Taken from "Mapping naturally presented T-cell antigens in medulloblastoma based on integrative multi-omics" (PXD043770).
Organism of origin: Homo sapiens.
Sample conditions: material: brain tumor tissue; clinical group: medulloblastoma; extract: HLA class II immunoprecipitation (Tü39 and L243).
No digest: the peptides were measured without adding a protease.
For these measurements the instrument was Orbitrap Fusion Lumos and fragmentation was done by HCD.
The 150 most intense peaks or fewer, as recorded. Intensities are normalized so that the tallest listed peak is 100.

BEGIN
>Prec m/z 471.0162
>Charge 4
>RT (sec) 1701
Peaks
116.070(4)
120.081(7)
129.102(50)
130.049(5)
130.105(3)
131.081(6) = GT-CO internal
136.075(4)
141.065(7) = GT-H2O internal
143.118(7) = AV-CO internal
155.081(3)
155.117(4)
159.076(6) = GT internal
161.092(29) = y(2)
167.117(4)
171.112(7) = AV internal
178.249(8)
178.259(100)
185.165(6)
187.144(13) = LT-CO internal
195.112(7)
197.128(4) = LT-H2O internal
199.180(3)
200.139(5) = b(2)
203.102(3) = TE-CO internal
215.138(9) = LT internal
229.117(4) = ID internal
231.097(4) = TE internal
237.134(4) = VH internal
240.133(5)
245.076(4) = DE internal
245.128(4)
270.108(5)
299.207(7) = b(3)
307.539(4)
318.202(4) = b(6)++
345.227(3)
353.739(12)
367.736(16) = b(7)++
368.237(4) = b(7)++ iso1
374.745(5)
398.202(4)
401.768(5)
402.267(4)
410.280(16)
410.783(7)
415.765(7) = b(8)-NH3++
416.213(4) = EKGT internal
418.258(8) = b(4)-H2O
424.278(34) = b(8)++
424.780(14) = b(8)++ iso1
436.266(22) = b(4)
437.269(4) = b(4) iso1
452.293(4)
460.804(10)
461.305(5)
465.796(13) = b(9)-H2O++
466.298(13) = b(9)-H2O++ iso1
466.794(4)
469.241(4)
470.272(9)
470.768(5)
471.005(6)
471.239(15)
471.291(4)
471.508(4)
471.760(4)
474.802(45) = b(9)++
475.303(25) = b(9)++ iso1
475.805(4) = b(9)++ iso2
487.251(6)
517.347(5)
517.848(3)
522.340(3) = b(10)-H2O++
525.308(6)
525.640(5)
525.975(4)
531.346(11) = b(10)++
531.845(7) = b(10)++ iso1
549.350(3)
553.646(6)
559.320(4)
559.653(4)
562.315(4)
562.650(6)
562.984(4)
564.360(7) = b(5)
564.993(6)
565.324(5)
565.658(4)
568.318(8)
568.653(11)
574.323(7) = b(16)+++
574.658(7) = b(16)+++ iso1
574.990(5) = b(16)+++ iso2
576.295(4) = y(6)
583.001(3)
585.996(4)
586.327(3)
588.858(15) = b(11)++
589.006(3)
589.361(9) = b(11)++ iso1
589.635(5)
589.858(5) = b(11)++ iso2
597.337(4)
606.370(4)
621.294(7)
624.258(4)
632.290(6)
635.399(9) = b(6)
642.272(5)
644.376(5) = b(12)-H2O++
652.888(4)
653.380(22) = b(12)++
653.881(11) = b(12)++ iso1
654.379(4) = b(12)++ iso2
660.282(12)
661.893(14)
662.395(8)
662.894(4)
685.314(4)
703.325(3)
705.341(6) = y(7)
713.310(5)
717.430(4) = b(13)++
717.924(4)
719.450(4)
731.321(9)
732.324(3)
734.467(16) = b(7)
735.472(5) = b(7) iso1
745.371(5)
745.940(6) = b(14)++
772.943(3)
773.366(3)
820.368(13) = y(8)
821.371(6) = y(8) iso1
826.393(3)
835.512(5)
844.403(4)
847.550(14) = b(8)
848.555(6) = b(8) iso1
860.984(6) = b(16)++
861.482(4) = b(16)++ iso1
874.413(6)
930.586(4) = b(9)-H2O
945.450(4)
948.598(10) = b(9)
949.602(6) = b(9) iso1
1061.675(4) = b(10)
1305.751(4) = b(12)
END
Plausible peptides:
- KAVHKAVLTIDEKGTEAA, 99%
Modified residues: none
Chemical formula: C82H141N23O27
Monoisotopic mass: 1880.0367 Da
Precursor mass error: -0.5 ppm
Matched intensity: 49%
Backbone bonds with an ion: 14 of 17
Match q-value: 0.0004
Organism: Homo sapiens